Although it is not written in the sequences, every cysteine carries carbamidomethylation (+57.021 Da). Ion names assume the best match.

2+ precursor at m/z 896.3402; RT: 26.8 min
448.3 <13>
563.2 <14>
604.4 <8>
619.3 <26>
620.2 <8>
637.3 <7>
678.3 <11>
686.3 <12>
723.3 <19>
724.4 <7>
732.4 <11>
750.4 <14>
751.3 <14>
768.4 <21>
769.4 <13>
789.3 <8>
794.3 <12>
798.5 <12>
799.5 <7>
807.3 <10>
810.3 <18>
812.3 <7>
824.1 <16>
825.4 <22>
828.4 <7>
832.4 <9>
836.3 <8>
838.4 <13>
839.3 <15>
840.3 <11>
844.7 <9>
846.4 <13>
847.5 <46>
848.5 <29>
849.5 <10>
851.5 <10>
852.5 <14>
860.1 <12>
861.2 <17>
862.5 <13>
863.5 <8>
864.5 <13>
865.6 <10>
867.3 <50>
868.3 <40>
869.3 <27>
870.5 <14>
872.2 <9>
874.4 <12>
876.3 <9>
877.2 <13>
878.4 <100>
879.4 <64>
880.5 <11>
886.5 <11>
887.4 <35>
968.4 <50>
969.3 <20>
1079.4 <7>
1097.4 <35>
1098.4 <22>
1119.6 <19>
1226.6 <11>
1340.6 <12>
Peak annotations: 448.3 y3, 563.2 y4, 723.3 y5, 810.3 y6, 867.3 y7, 968.4 y8, 1097.4 y9, 1226.6 y10, 1340.6 y11, 794.3 y13 2+, 1079.4 y9-H2O, 678.3 b6-NH3, 807.3 b7-NH3, 887.4 prec-H2O 2+, 724.4 y5 isotope, 969.3 y8 isotope, 1098.4 y9 isotope
Best hit: FGSCNEETGSCDCLR (0.99)
Modified residues: only the fixed ones | Chemical formula: C68H106N22O29S3 | Calculated mass: 1790.6658 Da | Share of listed intensity explained: 30% | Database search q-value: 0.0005

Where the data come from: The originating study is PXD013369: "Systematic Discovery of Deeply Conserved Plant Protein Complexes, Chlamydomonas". The sample under study is from Chlamydomonas reinhardtii. Recorded for this sample: run type: fraction series; material: whole cells; fraction: 50. Proteins were proteolysed with trypsin. Fragmentation mode: CID. The fragment scans are low resolution (about ±0.5 m/z).